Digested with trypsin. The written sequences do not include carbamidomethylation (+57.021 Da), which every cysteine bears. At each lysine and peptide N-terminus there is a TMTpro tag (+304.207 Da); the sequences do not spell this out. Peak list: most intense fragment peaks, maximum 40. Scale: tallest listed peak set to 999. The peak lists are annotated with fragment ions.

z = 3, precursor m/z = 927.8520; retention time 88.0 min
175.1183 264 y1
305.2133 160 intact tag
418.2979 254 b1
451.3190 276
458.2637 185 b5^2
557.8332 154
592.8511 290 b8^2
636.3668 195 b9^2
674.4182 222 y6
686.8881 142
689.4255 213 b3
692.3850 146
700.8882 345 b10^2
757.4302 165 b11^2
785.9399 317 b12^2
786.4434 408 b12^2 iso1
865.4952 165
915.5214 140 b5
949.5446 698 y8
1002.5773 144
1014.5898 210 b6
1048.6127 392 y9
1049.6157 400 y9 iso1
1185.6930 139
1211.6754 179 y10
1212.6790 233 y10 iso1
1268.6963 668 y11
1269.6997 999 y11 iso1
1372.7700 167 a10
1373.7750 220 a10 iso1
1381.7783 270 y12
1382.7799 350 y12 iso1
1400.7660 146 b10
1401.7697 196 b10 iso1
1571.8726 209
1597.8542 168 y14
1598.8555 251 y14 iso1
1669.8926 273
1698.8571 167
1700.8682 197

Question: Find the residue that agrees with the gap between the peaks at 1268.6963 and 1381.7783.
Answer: They sit 113.0820 apart, and that matches leucine or isoleucine (L/I) (residue mass 113.0841).

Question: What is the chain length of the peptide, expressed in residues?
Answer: Length: 22 residues.

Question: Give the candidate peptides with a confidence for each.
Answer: LRDPEVVASELGYVFQAITLTR, 0.99